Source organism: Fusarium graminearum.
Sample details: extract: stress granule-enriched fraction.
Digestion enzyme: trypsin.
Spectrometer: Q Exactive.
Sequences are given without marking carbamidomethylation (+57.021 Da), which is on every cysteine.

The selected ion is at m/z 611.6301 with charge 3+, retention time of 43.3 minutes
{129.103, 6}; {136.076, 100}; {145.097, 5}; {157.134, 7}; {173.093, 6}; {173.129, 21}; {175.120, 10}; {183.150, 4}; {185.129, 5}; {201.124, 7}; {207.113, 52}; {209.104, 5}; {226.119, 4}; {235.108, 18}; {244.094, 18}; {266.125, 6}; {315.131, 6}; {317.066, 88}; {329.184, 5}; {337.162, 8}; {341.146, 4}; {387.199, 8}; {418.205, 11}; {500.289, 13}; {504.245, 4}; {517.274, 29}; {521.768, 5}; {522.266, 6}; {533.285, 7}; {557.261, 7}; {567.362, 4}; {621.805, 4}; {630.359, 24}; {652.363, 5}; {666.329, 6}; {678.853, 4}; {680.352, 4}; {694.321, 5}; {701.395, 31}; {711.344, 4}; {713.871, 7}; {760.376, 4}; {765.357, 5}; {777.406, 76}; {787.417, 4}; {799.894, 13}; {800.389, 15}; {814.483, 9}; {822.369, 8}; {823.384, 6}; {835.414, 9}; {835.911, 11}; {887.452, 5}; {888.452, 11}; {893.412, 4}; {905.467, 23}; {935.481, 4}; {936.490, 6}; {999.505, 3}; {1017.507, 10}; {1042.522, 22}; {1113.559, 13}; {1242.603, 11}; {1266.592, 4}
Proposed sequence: YAGDALEAHQPFGFGPR [99%]
Modified residues: none
Calculated monoisotopic mass: 1831.8642 Da
Explained intensity: 56%
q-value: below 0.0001
Observed mass: 1831.868 Da
Stretches of unproven order: G3-D4, A5-L6, G13-P16
Peak identities: 136.08 = immonium Y, 157.13 = int AL-CO, 175.12 = y1, 185.13 = int AL, 207.11 = a2, 209.10 = int AH, 226.12 = int QP, 235.11 = b2, 244.09 = int AGD, 266.13 = int HQ, 315.13 = int AGDA, 337.16 = int AHQ, 521.77 = y9^2, 522.27 = y9^2 isotope, 533.29 = y5, 621.81 = y11^2, 680.35 = y6, 713.87 = y13^2, 760.38 = y7-NH3, 777.41 = y7, 799.89 = y15^2, 800.39 = y15^2 isotope, 835.41 = y16^2, 835.91 = y16^2 isotope, 888.45 = y8-NH3, 905.47 = y8, 1042.52 = y9, 1113.56 = y10, 1242.60 = y11